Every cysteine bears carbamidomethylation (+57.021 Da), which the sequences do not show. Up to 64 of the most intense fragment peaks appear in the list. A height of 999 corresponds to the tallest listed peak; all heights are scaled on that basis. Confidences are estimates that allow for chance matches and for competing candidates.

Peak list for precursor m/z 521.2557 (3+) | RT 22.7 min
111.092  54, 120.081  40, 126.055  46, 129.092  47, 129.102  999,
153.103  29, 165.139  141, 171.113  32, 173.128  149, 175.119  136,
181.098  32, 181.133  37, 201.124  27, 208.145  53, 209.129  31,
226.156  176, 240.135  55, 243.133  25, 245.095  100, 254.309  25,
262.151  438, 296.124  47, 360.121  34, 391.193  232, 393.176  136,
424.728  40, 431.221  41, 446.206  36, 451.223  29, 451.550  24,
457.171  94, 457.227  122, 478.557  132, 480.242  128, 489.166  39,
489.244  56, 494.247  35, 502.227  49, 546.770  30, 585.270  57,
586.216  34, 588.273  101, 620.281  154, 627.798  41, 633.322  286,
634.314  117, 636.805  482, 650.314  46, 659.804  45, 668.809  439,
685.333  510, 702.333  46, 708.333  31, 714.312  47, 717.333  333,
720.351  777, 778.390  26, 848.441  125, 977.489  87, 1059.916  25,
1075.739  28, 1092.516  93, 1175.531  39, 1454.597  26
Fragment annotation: 175.119: y1 +R; 262.151: y2 +S; 391.193: y3 +E; 633.322: y5 +LE; 720.351: y6 +S; 848.441: y7 +K; 424.728: y7²⁺; 977.489: y8 +E; 489.244: y8²⁺; 1092.516: y9 +D; 620.281: y10²⁺ +M(ox); 668.809: y11²⁺ +P; 446.206: y11³⁺; 717.333: y12²⁺ +P; 478.557: y12³⁺; 226.156: b2 +KP; 585.270: b5 +PM(ox)D; 714.312: b6 +E; 502.227: y4-H2O; 480.242: y8-H2O²⁺; 636.805: y11-CH4SO²⁺; 659.804: y11-H2O²⁺; 685.333: y12-CH4SO²⁺; 708.333: y12-H2O²⁺; 208.145: b2-H2O; 209.129: b2-NH3; 153.103: b3-H2O²⁺; 650.314: b6-CH4SO; 173.128: internal SL-CO; 201.124: internal SL; 243.133: internal LE; 245.095: internal PM(ox); 360.121: internal PM(ox)D; 489.166: internal PM(ox)DE; 586.216: internal PPM(ox)DE
What it could be:
* KPPM(ox)DEKSLEESR - 99%
PTMs: oxidation on M4; Calculated monoisotopic mass: 1560.7454 Da; Intensity explained: 68%; Bond coverage: 11 of 12; Observed mass: 1560.745 Da; Residues the ladder does not order: L9-E10

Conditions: The biological source of the sample is Homo sapiens. For digestion, trypsin was used. MS instrument: Q Exactive HF.